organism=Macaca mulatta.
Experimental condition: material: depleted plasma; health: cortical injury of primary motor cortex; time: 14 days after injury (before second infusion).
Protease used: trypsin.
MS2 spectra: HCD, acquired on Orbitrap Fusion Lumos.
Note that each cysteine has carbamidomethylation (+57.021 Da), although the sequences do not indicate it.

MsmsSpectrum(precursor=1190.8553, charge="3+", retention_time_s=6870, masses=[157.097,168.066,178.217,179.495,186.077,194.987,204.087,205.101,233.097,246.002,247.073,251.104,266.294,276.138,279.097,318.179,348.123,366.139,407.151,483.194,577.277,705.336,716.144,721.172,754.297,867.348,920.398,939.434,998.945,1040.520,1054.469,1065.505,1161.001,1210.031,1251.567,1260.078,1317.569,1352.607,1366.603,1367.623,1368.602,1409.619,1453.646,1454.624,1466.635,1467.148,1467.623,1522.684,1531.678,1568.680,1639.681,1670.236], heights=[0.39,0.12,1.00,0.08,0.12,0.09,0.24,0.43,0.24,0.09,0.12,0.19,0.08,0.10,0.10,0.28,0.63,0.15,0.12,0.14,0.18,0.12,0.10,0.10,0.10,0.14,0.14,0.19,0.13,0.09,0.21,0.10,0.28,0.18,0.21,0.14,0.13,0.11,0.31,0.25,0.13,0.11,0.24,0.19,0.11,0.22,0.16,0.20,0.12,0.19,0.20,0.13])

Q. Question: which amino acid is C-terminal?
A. Lysine (K)

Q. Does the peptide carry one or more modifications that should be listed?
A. Nope.

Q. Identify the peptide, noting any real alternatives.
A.
#1 TMDYQDLADVVCYTQKADSPTNDSFQCVNGK - 0.99

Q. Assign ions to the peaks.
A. 205.101: a2, 233.097: b2, 247.073: internal MD, 251.104: internal DY-CO, 279.097: internal DY, 318.179: y3, 348.123: b3, 577.277: y5, 705.336: y6, 867.348: b7, 920.398: b8-H2O, 939.434: y8, 998.945: y18^2, 1054.469: y9, 1210.031: y21^2, 1251.567: b11, 1352.607: y24^2, 1366.603: y12, 1453.646: y13, 1466.635: y26^2, 1467.148: y26^2 M+1, 1568.680: y14, 1639.681: y15

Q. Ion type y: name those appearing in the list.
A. y3, y5, y6, y8, y9, y12, y13, y14, y15, y18, y21, y24 and y26.